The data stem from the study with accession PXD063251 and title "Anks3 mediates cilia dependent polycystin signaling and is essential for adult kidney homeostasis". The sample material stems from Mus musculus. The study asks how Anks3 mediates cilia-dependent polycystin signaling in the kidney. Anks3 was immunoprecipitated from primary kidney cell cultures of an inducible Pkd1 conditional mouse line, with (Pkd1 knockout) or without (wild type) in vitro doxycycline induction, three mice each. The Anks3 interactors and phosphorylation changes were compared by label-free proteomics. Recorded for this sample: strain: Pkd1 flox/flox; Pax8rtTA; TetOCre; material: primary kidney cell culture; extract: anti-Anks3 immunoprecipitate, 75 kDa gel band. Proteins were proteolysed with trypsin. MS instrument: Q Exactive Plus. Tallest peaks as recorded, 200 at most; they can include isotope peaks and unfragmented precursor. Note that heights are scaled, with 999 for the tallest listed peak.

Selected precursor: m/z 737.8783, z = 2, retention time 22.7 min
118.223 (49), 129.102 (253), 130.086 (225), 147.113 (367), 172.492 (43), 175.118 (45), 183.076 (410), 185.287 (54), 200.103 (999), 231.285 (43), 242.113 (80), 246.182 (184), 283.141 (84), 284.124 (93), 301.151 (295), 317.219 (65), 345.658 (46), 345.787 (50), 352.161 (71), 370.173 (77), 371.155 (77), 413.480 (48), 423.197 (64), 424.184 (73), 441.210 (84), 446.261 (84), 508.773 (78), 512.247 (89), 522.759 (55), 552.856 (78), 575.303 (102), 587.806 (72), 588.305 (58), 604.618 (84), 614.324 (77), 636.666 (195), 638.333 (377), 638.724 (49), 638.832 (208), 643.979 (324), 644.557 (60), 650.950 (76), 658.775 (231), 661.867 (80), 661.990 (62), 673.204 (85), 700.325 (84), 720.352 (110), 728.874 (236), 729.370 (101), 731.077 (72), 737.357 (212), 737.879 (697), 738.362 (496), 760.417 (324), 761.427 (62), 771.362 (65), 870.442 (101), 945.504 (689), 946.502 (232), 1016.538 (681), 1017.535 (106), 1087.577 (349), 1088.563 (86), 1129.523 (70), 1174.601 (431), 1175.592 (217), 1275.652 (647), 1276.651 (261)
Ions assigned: [(147.113, "y1+"), (246.182, "y2+"), (317.219, "y3+"), (446.261, "y4+"), (575.303, "y5+"), (760.417, "y7+"), (945.504, "y9+"), (1016.538, "y10+"), (508.773, "y10++"), (1087.577, "y11+"), (1174.601, "y12+"), (587.806, "y12++"), (1275.652, "y13+"), (638.333, "y13++"), (200.103, "b2+"), (301.151, "b3+"), (129.102, "y1-H2O+"), (130.086, "y1-NH3+"), (183.076, "b2-NH3+"), (283.141, "b3-H2O+"), (284.124, "b3-NH3+"), (370.173, "b4-H2O+"), (371.155, "b4-NH3+"), (441.210, "b5-H2O+"), (512.247, "b6-H2O+"), (728.874, "parent-H2O++"), (737.879, "parent++"), (588.305, "y12++ isotope"), (638.832, "y13++ isotope"), (729.370, "parent-H2O++ isotope"), (761.427, "y7+ isotope"), (946.502, "y9+ isotope"), (1017.535, "y10+ isotope"), (1276.651, "y13+ isotope")]
First choice: AQTSAAGQGKEEAVK
Estimated confidence: firm
Modifications: none
Cleavages seen: 11 of 14
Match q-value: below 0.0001
Source protein: Myosin-14 (Myh14, Q6URW6)
Location: 1652-1666
Species: Mus musculus
Precursor neutral mass: 1473.742 Da